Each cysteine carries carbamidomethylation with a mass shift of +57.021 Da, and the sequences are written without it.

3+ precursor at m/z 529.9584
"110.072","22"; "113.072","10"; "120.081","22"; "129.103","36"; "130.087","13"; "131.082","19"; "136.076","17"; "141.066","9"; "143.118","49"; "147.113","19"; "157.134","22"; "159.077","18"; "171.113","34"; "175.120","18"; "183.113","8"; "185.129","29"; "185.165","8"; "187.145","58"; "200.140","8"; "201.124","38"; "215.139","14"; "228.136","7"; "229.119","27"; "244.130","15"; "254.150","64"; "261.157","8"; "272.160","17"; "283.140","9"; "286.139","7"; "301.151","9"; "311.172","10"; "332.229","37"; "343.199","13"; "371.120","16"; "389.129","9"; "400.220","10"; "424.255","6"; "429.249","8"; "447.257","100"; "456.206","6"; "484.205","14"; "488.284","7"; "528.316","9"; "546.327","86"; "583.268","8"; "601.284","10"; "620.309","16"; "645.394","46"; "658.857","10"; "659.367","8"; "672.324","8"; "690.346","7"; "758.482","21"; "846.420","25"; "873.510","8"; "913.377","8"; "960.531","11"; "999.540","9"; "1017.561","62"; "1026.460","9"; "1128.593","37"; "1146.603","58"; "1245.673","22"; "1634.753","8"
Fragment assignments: 147.113 [y1] | 332.229 [y3] | 447.257 [y4] | 546.327 [y5] | 645.394 [y6] | 758.482 [y7] | 873.510 [y8] | 960.531 [y9] | 1017.561 [y10] | 1146.603 [y11] | 1245.673 [y12] | 658.857 [y13^2+] | 159.077 [b2] | 272.160 [b3] | 343.199 [b4] | 129.103 [y1-18] | 130.087 [y1-17] | 429.249 [y4-18] | 999.540 [y10-18] | 1128.593 [y11-18] | 141.066 [b2-18] | 254.150 [b3-18] | 424.255 [b5-18] | 131.082 [a2] | 143.118 [int AV-28] | 157.134 [int IA-28] | 171.113 [int AV] | 185.129 [int IA] | 187.145 [int TI-28] | 201.124 [int VE-28] | 215.139 [int TI] | 229.119 [int VE] | 286.139 [int VEG] | 301.151 [int N[Deamidated]GK] | 389.129 [int EGSD] | 400.220 [int VN[Deamidated]GK]
Putative peptide: GTIAVEGSDLVVN[Deamidated]GKK
Reliability: very high, 99%
Lower-ranked matches: nothing close
Precursor mass error: +1.1 ppm
Intensity explained: 76%
Backbone bonds with an ion: 13 of 15
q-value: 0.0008
Species: Sordaria macrospora
Residues the ladder does not order: G1-T2, G14-K15

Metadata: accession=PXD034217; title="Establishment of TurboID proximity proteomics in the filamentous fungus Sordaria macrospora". Species of origin: Sordaria macrospora. The sample: material: mycelium; medium: Sordaria Westergaard's medium with 50 nM biotin and 40 mg/L arginine; time: 4 days growth; treatment: biotin boost 10 µM, 30 min; extract: biotin affinity purification (Strep-Tactin). Cleavage enzyme: trypsin. Instrument used: Q Exactive HF. These are deconvoluted peaks, so an ion of higher charge, the precursor included, can appear at its 1+ m/z.